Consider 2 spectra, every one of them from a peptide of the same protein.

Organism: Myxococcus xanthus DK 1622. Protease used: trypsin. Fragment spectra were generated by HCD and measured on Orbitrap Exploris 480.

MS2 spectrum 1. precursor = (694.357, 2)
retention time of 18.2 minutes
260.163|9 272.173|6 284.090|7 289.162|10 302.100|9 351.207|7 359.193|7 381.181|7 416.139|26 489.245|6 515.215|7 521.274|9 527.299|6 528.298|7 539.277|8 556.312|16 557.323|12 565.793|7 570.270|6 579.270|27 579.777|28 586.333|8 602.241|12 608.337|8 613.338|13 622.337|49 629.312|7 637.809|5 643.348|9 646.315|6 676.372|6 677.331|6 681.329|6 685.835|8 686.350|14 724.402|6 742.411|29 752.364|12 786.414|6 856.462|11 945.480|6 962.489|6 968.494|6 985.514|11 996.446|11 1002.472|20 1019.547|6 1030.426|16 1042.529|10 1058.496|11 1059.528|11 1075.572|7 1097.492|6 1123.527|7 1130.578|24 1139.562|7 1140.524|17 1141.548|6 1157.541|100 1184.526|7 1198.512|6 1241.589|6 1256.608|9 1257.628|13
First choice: VKEAQSVNEGDVL - firm
Explained peaks: 284.090 = EGD-H2O internal, 302.100 = EGD internal, 539.277 = b5-NH3, 556.312 = b5, 570.270 = b11-H2O(2+), 579.270 = b11(2+), 579.777 = b11(2+) isotope, 643.348 = b6, 646.315 = y6, 685.835 = precursor-NH3(2+), 724.402 = b7-H2O, 742.411 = b7, 856.462 = b8, 968.494 = b9-NH3, 985.514 = b9, 1042.529 = b10, 1139.562 = b11-H2O, 1140.524 = b11-NH3, 1157.541 = b11, 1256.608 = b12

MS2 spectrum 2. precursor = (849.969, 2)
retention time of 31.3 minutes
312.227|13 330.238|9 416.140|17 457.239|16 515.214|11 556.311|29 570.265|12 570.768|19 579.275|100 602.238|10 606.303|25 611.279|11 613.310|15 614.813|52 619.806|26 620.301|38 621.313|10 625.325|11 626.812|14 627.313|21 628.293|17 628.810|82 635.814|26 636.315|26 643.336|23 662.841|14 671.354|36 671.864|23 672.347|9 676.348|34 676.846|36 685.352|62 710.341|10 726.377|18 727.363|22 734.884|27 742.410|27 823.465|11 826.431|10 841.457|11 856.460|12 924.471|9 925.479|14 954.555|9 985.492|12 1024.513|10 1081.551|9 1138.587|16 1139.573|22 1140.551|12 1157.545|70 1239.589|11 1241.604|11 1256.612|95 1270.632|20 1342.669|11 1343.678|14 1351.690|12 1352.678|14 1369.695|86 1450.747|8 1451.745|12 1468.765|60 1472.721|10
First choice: VKEAQSVNEGDVLVVL - firm
Explained peaks: 312.227 = y3-H2O, 330.238 = y3, 416.140 = NEGD internal, 457.239 = KEAQ internal, 556.311 = b5, 570.265 = b11-H2O(2+), 570.768 = b11-NH3(2+), 579.275 = b11(2+), 619.806 = b12-H2O(2+), 620.301 = b12-NH3(2+), 625.325 = b6-H2O, 628.810 = b12(2+), 643.336 = b6, 676.348 = b13-H2O(2+), 676.846 = b13-H2O(2+) isotope, 685.352 = b13(2+), 726.377 = b14-NH3(2+), 734.884 = b14(2+), 742.410 = b7, 841.457 = precursor-NH3(2+), 856.460 = b8, 985.492 = b9, 1024.513 = b10-H2O, 1157.545 = b11, 1239.589 = b12-NH3, 1256.612 = b12, 1351.690 = b13-H2O, 1352.678 = b13-NH3, 1369.695 = b13, 1450.747 = b14-H2O, 1451.745 = b14-NH3, 1468.765 = b14

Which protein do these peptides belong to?
Biotin/lipoic acid binding domain protein (MXAN_5594, Q1D0U0).

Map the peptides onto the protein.
VKEAQSVNEGDVL (54-66), VKEAQSVNEGDVLVVL (54-69).

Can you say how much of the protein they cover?
The covered part amounts to 16 of 70 residues (23%).